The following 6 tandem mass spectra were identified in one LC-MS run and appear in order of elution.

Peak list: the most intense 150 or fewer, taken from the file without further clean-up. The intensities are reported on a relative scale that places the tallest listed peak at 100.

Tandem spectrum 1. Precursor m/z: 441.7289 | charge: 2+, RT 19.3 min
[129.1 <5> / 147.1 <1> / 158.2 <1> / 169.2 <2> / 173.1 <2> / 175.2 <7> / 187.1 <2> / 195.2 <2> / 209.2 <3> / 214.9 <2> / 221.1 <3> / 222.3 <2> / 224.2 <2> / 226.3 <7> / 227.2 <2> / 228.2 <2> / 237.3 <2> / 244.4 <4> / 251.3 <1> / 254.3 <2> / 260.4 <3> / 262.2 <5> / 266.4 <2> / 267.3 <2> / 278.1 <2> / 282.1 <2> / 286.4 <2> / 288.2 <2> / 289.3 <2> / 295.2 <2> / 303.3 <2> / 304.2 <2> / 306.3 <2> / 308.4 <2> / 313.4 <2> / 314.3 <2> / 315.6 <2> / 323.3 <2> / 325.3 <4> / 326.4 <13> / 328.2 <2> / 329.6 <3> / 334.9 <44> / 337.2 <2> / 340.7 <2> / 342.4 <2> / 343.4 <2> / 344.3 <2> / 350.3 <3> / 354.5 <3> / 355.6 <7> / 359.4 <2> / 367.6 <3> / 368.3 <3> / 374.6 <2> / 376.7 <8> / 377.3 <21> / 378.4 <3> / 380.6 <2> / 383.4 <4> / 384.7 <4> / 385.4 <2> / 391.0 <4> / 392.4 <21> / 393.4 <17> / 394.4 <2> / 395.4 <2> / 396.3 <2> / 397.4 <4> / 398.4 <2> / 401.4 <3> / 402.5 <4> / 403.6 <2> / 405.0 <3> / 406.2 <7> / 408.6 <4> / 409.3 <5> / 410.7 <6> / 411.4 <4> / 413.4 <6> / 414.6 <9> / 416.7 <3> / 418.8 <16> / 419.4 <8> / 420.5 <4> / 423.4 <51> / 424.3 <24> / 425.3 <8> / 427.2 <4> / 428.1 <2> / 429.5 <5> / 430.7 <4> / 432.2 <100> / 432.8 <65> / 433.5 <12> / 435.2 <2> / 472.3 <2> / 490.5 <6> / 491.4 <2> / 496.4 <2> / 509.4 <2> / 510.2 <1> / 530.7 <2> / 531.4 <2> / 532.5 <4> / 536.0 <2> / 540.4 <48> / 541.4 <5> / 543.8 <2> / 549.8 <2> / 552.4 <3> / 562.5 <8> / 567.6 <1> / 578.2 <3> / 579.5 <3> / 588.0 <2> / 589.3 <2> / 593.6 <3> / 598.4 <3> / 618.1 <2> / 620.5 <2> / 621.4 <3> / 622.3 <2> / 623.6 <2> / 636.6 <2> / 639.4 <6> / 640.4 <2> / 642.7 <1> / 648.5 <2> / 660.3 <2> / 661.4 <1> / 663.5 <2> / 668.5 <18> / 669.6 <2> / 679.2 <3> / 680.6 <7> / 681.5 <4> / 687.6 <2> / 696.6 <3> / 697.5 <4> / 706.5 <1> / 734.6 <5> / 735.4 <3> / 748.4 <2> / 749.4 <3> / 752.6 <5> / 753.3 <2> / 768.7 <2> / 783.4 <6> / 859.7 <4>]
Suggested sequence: VDKFMSR - probable
Mods: none; Elemental formula: C38H63N11O11S; Precursor error: +0.4 ppm; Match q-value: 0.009; From protein: Large ribosomal subunit protein bL31B (rpmE2, Q8A733)
Assigned peaks:
175.2 → y1
325.3 → b3-H2O
326.4 → b3-NH3
334.9 → y5++
392.4 → y6++
432.8 → precursor-H2O++
490.5 → b4
491.4 → b4 iso1
540.4 → y4
541.4 → y4 iso1
621.4 → b5
668.5 → y5
669.6 → y5 iso1
783.4 → y6

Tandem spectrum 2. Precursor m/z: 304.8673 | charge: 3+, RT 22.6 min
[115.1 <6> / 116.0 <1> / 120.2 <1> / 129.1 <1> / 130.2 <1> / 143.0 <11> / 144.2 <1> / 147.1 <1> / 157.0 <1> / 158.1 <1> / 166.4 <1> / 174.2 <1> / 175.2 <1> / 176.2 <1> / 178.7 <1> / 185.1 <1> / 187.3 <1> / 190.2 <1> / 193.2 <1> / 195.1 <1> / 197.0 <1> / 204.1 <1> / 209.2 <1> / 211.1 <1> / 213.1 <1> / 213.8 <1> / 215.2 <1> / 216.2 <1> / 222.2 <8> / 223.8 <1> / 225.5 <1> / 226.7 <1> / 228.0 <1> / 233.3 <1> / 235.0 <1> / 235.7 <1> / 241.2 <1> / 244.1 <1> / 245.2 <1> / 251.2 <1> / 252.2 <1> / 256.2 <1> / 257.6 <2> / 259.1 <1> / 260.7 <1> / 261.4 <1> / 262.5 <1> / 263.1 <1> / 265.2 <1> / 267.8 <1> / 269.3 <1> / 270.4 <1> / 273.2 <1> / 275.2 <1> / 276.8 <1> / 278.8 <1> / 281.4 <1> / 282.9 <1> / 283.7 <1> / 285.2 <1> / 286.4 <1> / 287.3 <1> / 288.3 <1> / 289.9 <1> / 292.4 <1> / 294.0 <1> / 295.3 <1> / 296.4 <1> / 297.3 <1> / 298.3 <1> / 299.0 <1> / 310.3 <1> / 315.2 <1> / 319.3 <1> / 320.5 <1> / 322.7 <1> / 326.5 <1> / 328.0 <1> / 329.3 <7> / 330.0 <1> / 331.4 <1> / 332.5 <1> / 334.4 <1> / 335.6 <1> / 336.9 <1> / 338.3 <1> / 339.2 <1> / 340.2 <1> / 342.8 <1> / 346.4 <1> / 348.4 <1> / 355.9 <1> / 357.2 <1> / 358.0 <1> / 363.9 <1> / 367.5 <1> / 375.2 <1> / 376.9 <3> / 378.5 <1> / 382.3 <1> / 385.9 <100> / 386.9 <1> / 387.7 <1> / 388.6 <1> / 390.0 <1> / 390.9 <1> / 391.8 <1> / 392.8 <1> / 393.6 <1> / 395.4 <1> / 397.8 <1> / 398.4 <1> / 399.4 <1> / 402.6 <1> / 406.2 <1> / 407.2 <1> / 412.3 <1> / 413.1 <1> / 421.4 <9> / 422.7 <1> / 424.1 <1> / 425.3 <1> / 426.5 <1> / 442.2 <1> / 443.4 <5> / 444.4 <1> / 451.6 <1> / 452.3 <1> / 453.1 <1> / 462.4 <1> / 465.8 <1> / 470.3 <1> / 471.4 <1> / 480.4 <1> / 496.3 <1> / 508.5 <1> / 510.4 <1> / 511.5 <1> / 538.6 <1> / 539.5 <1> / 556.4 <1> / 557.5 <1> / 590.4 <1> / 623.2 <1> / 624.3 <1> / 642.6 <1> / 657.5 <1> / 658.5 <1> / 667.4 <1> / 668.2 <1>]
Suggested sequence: AAITIPAKK - confident
Mods: none; Elemental formula: C42H77N11O11; Precursor error: -0.4 ppm; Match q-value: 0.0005; From protein: DNA-binding protein HU-beta (hupB, A0A0P0EZV0)
Assigned peaks:
115.1 → a2
143.0 → b2
222.2 → y4++
257.6 → y7+++
376.9 → y7-H2O++
385.9 → y7++
421.4 → y8++
443.4 → y4
444.4 → y4 iso1

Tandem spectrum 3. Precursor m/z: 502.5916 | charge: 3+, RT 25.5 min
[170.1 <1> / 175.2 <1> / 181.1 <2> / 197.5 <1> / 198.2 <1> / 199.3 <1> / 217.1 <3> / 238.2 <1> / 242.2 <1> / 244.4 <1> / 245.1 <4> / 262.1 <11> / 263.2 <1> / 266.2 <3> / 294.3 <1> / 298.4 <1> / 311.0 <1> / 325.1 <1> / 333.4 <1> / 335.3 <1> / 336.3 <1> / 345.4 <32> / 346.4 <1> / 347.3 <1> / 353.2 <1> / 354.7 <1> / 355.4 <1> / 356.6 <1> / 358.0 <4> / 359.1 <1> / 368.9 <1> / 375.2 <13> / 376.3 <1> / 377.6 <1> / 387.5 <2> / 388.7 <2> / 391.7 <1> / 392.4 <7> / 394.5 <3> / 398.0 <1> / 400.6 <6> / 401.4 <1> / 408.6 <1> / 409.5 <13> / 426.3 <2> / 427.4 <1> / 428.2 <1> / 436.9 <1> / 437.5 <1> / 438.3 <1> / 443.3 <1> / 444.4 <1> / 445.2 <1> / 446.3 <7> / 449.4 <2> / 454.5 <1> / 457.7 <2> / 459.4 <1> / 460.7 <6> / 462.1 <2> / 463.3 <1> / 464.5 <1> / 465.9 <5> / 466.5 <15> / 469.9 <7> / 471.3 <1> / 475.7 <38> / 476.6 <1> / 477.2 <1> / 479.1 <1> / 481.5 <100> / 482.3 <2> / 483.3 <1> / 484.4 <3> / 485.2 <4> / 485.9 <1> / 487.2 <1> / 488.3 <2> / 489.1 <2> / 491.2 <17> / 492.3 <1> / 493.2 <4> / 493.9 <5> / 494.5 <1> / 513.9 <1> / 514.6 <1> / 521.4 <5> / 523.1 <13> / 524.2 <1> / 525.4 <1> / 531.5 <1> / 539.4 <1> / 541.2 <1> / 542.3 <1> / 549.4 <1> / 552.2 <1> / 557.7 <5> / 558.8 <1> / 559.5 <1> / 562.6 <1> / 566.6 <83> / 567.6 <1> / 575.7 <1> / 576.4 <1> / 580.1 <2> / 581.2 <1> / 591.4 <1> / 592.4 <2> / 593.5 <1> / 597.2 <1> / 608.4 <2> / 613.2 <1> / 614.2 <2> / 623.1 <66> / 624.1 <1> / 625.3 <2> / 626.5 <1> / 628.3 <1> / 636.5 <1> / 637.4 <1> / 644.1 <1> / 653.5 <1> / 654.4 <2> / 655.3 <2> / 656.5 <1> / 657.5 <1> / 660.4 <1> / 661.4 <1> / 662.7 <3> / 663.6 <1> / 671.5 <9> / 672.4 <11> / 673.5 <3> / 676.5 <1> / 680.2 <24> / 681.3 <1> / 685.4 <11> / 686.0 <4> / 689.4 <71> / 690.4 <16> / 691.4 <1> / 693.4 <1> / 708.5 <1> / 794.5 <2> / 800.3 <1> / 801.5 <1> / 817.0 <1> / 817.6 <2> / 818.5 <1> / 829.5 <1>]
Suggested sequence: M[Oxidation]NLSNLKPAEGSTK - confident
Mods: oxidation on M1; Elemental formula: C62H108N18O23S; Precursor error: -1.7 ppm; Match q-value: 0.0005; From protein: Large ribosomal subunit protein uL15 (rplO, Q8A495)
Assigned peaks:
245.1 → b2-NH3
262.1 → b2
345.4 → y7++
375.2 → b3
376.3 → b3 iso1
392.4 → y4
409.5 → y8++ or b7++
465.9 → y9++
493.2 → b9++
521.4 → y5
523.1 → y10++
566.6 → y11++
592.4 → y6
593.5 → y6 iso1
623.1 → y12++
672.4 → b6-NH3 or y7-NH3
680.2 → y13++
689.4 → y7 or b6

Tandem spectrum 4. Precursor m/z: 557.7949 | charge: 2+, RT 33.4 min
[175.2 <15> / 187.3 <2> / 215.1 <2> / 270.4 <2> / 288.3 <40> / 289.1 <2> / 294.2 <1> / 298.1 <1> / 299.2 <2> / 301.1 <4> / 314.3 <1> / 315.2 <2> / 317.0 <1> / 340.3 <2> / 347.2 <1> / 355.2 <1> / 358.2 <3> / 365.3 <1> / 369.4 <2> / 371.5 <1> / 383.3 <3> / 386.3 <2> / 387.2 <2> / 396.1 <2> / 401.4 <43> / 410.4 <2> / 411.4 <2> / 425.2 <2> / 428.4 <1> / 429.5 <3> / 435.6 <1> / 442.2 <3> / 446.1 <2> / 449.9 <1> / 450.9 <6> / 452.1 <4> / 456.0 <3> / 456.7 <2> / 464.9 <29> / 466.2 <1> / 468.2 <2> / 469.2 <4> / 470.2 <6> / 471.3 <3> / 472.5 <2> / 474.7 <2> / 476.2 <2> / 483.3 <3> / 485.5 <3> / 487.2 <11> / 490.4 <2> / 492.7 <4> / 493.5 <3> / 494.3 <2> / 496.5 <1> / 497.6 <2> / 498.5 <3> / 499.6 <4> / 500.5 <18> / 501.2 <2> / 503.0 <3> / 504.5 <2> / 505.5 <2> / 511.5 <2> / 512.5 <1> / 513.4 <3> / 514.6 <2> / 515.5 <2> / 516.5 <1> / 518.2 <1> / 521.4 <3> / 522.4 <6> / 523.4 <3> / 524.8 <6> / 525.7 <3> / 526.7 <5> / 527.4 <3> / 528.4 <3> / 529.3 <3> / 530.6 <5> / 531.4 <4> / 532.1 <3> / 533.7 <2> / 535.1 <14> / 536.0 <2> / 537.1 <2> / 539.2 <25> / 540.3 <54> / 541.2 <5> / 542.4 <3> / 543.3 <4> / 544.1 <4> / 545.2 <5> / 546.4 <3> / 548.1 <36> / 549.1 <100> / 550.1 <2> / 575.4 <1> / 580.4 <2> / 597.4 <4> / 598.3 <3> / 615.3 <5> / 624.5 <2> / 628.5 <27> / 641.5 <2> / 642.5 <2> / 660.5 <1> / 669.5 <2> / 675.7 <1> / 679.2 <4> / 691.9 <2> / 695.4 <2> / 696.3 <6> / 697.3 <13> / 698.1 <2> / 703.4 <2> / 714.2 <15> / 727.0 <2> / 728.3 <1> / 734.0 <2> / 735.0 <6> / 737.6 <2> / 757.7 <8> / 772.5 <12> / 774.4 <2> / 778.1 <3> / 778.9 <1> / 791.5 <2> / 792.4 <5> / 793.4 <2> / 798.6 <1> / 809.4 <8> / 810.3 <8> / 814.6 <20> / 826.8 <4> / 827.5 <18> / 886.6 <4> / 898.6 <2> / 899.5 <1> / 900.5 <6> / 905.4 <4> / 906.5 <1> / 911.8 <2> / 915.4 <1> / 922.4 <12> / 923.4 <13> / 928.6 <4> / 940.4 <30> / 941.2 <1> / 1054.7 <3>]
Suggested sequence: ADNGEQVLIR - confident
Mods: none; Elemental formula: C46H79N15O17; Precursor error: -2.3 ppm; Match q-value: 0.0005; From protein: Antitoxin (BatF92_48010, A0A174WRP9)
Assigned peaks:
175.2 → y1
187.3 → b2
288.3 → y2
301.1 → b3
358.2 → b4
401.4 → y3
464.9 → y8++
469.2 → b5-H2O
470.2 → b5-NH3
487.2 → b5
500.5 → y4
549.1 → precursor-H2O++
615.3 → b6
628.5 → y5
696.3 → b7-H2O
697.3 → b7-NH3
714.2 → b7
757.7 → y6
809.4 → b8-H2O
814.6 → y7
827.5 → b8
922.4 → b9-H2O
928.6 → y8
940.4 → b9
941.2 → b9 iso1

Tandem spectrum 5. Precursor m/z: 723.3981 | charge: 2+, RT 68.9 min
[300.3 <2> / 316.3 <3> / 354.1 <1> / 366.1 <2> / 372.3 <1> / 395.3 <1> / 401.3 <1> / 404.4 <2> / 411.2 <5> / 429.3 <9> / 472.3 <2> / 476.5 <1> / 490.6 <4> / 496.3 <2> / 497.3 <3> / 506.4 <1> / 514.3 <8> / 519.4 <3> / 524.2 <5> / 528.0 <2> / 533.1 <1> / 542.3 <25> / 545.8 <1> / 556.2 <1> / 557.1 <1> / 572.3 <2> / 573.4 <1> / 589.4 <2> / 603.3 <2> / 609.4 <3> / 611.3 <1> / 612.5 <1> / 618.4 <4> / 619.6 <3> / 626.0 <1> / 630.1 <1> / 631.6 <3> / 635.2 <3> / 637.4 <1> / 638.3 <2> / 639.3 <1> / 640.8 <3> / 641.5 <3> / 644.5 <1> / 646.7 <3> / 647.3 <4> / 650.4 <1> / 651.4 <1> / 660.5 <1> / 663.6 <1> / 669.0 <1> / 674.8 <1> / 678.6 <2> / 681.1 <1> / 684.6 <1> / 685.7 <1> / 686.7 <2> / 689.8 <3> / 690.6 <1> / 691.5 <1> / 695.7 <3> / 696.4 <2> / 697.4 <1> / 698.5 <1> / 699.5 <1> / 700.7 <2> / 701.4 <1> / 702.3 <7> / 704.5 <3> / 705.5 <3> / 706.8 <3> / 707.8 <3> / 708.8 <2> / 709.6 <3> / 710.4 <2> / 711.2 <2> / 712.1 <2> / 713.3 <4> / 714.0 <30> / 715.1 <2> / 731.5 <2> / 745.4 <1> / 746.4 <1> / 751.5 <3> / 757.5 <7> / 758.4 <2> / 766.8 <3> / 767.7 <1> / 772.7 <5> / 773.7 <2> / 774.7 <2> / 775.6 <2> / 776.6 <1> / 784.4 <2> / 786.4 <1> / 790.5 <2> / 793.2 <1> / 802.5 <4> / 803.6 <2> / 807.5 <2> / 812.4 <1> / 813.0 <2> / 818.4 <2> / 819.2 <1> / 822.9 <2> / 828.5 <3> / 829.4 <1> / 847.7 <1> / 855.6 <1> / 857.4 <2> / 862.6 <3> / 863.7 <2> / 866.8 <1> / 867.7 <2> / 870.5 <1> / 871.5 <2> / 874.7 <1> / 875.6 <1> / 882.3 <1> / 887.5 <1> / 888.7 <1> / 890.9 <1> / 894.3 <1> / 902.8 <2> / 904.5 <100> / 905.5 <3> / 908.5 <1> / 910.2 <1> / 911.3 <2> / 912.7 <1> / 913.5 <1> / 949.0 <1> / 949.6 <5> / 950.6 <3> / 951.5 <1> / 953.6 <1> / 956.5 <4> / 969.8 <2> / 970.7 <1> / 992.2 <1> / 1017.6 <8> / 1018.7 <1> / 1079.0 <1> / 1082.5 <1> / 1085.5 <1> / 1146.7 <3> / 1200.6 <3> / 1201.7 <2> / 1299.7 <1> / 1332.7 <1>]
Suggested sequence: IGEEIPFAVETLK - confident
Mods: none; Elemental formula: C67H108N14O21; Precursor error: +0.2 ppm; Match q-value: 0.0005; From protein: Hydrolase (BatF92_21790, A0A0P0FED6)
Assigned peaks:
411.2 → b4-H2O
429.3 → b4
514.3 → a5
524.2 → b5-H2O
542.3 → b5
572.3 → y5-NH3
589.4 → y5
714.0 → precursor-H2O++
904.5 → y8
905.5 → y8 iso1
956.5 → b9
1017.6 → y9
1018.7 → y9 iso1
1146.7 → y10

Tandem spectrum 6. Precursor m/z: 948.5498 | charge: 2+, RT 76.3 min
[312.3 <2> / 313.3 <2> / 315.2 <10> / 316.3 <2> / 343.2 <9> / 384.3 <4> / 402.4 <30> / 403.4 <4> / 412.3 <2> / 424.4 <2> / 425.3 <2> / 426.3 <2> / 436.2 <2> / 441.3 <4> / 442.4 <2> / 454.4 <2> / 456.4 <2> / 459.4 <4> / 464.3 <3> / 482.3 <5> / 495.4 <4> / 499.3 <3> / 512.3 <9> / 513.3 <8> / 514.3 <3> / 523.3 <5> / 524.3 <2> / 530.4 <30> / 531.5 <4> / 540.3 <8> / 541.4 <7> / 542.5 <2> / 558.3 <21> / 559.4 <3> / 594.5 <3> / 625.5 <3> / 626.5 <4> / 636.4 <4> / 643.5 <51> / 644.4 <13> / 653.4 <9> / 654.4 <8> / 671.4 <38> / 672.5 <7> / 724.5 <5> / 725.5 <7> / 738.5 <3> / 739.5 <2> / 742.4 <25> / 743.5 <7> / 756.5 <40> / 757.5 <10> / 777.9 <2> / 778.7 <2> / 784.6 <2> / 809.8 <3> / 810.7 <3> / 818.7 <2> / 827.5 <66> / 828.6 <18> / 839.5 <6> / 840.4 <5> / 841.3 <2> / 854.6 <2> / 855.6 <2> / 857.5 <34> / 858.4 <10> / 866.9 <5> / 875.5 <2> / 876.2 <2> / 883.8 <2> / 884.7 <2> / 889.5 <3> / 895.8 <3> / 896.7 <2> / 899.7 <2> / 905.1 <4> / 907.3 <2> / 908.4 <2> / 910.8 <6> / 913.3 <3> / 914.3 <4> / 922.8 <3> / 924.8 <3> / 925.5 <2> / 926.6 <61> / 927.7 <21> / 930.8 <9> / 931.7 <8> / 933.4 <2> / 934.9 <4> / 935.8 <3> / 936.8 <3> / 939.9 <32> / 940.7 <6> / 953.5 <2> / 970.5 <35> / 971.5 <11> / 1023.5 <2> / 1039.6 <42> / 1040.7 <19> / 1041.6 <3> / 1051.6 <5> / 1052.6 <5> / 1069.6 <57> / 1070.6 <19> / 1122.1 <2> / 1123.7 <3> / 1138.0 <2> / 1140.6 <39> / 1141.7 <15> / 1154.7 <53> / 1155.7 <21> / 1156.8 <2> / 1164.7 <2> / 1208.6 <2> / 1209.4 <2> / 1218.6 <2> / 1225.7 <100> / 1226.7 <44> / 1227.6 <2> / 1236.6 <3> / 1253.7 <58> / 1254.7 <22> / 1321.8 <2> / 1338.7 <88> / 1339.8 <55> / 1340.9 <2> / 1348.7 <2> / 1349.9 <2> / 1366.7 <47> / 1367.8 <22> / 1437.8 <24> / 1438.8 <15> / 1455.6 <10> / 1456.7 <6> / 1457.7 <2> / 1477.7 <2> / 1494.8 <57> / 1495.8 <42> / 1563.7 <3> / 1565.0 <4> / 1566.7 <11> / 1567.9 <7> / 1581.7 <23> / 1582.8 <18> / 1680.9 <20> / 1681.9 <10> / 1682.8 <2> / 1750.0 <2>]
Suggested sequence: SKNEVIADIVALLQSPAK - probable
Mods: none; Elemental formula: C84H146N22O27; Precursor error: +6.5 ppm; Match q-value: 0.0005
Assigned peaks:
315.2 → y3
384.3 → y4-H2O
402.4 → y4
403.4 → y4 iso1
441.3 → b4-H2O
512.3 → y5-H2O
530.4 → y5
531.5 → y5 iso1
540.3 → b5-H2O
558.3 → b5
559.4 → b5 iso1
626.5 → y6-NH3
643.5 → y6
644.4 → y6 iso1
653.4 → b6-H2O
671.4 → b6
672.5 → b6 iso1
724.5 → b7-H2O
725.5 → b7-NH3
738.5 → y7-H2O
742.4 → b7
743.5 → b7 iso1
756.5 → y7
757.5 → y7 iso1
827.5 → y8
828.6 → y8 iso1
839.5 → b8-H2O
857.5 → b8
858.4 → b8 iso1
905.1 → y17++
926.6 → y9
927.7 → y9 iso1
939.9 → precursor-H2O++
953.5 → b9-NH3
970.5 → b9
971.5 → b9 iso1
1039.6 → y10
1040.7 → y10 iso1
1051.6 → b10-H2O
1052.6 → b10-NH3
1069.6 → b10
1070.6 → b10 iso1
1123.7 → b11-NH3
1140.6 → b11
1141.7 → b11 iso1
1154.7 → y11
1155.7 → y11 iso1
1225.7 → y12
1226.7 → y12 iso1
1253.7 → b12
1254.7 → b12 iso1
1321.8 → y13-NH3
1338.7 → y13
1339.8 → y13 iso1
1348.7 → b13-H2O
1366.7 → b13
1367.8 → b13 iso1
1437.8 → y14
1438.8 → y14 iso1
1494.8 → b14
1495.8 → b14 iso1
1680.9 → y16
1681.9 → y16 iso1
1750.0 → b17

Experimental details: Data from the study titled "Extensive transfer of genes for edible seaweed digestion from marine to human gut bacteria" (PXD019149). Taxonomy: Bacteroides thetaiotaomicron. Bacteroides thetaiotaomicron strain 3731 was grown on seaweed-derived carrageenan or galactose as the sole carbon source, in triplicate. Soluble, secreted and membrane proteomes were enriched and analysed by LC-MS/MS to find proteins used in seaweed polysaccharide degradation. Conditions of this sample: strain: 3731. Peptides were produced with trypsin as the protease. Note that the data were acquired on LTQ Orbitrap Classic with CID fragmentation. Low-resolution MS/MS; allow 0.5 m/z on fragment masses.